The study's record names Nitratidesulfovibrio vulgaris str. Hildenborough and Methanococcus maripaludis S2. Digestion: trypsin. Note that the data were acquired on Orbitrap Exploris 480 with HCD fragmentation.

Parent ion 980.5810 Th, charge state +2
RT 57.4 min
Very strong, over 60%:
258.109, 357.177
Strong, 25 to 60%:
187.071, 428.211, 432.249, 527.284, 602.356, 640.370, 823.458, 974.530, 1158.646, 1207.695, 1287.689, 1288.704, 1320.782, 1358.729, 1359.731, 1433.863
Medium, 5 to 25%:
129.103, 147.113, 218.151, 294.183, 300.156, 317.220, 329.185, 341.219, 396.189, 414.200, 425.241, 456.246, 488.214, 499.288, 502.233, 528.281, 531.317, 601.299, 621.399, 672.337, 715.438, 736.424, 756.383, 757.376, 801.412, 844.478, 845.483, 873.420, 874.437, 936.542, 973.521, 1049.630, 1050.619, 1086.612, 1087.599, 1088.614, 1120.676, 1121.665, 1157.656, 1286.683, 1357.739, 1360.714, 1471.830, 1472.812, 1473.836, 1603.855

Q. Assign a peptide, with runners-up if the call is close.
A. {"ADIAGVLLSAILSDTLLFK": "98%"}

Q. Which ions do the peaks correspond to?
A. 147.113 [y1 +K]; 294.183 [y2 +F]; 621.399 [y5 +TLL]; 736.424 [y6 +D]; 823.458 [y7 +S]; 936.542 [y8 +L]; 1049.630 [y9 +I]; 1120.676 [y10 +A]; 1207.695 [y11 +S]; 1320.782 [y12 +L]; 1433.863 [y13 +L]; 187.071 [b2 +AD]; 300.156 [b3 +I]; 428.211 [b5 +AG]; 527.284 [b6 +V]; 640.370 [b7 +L]; 129.103 [y1-H2O]; 499.288 [a6]; 341.219 [internal IAGV]
Likely co-fragmented peptide: DAAVMLAEALEEIAVDVAK/2 at m/z 979.51, with 218.151 [y2]; 258.109 [b3]; 317.220 [y3]; 357.177 [b4]; 432.249 [y4]; 531.317 [y5]; 601.299 [b6]; 602.356 [y6]; 672.337 [b7]; 715.438 [y7]; 844.478 [y8]; 973.521 [y9]; 1086.612 [y10]; 1286.683 [y12]